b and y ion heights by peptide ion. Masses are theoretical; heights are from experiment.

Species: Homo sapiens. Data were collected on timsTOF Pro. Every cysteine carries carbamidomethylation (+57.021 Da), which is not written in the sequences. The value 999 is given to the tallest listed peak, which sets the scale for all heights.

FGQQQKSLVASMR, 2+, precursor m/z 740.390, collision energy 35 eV
333.156 749 b3
563.297 562 y5
676.381 849 y6
717.368 999 b6
917.484 250 b8
1019.567 475 y9

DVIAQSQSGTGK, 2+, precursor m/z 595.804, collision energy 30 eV
328.187 699 b3
362.203 799 y4
399.224 342 b4
577.294 742 y6
664.326 442 y7
792.385 842 y8
863.422 999 y9
976.506 614 y10

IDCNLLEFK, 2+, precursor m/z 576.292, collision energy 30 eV
294.181 361 y2
503.192 999 b4
536.308 874 y4
616.276 305 b5
649.392 666 y5
729.360 597 b6
763.435 125 y6
923.466 638 y7
1038.492 624 y8

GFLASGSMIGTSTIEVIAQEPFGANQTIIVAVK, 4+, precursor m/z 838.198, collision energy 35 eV
246.181 373 y2
389.218 484 b4
416.287 500 y4
529.371 999 y5
642.455 896 y6
864.428 71 b9
1109.530 166 b12

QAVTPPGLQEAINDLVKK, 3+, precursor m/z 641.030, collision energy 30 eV
275.208 175 y2
299.171 701 b3
400.219 237 b4
487.360 184 y4
635.872 403 y11²⁺
651.346 350 b7
716.430 184 y6
761.435 999 y14²⁺
764.430 202 b8
811.959 456 y15²⁺
829.514 342 y7
861.493 833 y16²⁺
892.489 350 b9
900.551 210 y8
1029.594 324 y9
1157.652 158 y10
1327.758 570 y12
1424.811 96 y13

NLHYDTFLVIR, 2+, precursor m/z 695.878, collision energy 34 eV
228.134 935 b2
365.193 741 b3
500.355 596 y4
528.257 145 b4
647.424 774 y5
748.472 838 y6
863.499 999 y7
891.400 177 b7
1026.562 870 y8
1163.621 741 y9

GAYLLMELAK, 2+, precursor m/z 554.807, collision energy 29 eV
218.150 77 y2
292.129 315 b3
331.234 369 y3
405.213 277 b4
460.277 507 y4
518.297 469 b5
591.317 999 y5
704.401 676 y6
817.485 715 y7
980.549 85 y8

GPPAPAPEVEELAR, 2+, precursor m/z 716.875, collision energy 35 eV
252.134 651 b3
323.171 880 b4
359.240 303 y3
420.224 348 b5
488.283 222 y4
491.261 303 b6
617.325 229 y5
716.394 229 y6
717.357 377 b8
942.489 392 y8
1013.526 81 y9
1074.510 81 b11
1110.579 880 y10
1181.616 296 y11
1187.594 207 b12
1258.631 74 b13
1278.669 999 y12

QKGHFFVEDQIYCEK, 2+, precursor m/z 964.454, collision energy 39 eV
451.241 166 b4
598.310 426 b5
599.249 740 y4
840.392 870 y6
973.489 185 b8
1084.462 906 y8
1088.516 166 b9
1183.530 962 y9
1216.575 204 b10
1477.667 999 y11
1671.747 166 y13

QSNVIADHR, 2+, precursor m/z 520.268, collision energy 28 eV
312.178 999 y2
498.242 859 y4
611.326 631 y5
710.394 683 y6
824.437 648 y7
911.469 403 y8